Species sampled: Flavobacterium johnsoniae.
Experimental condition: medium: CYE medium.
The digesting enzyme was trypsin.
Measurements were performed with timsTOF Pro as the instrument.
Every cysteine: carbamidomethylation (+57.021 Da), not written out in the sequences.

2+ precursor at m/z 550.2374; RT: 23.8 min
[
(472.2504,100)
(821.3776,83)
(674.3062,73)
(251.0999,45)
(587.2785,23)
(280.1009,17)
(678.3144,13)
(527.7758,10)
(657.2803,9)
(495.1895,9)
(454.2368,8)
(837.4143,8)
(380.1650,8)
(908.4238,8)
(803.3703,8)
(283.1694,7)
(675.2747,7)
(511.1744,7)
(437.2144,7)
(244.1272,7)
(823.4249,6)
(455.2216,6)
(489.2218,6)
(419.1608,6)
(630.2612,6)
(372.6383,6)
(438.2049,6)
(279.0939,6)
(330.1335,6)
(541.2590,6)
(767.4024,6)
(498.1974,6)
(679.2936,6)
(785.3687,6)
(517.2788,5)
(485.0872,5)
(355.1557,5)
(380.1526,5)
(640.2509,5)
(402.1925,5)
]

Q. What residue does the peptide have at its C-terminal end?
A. Lysine, written K.

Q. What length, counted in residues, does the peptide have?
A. Its length is 9 residues.

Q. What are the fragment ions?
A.
| m/z | ion |
|---|---|
| 472.25 | y4 |
| 587.28 | y5 +D |
| 674.31 | y6 +S |
| 821.38 | y7 +F |
| 279.09 | b2 +DY |
| 244.13 | y2-NH3 |
| 454.24 | y4-H2O |
| 455.22 | y4-NH3 |
| 657.28 | y6-NH3 |
| 803.37 | y7-H2O |
| 402.19 | y7-H2O^2 |
| 495.19 | b4-H2O |
| 251.10 | a2 |

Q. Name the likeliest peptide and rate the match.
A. DYFSDPNNK, high

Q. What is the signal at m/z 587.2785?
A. At m/z 587.2785: y5, corresponding to the last 5 residues (DPNNK), charge 1+.

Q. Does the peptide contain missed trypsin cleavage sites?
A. There are none.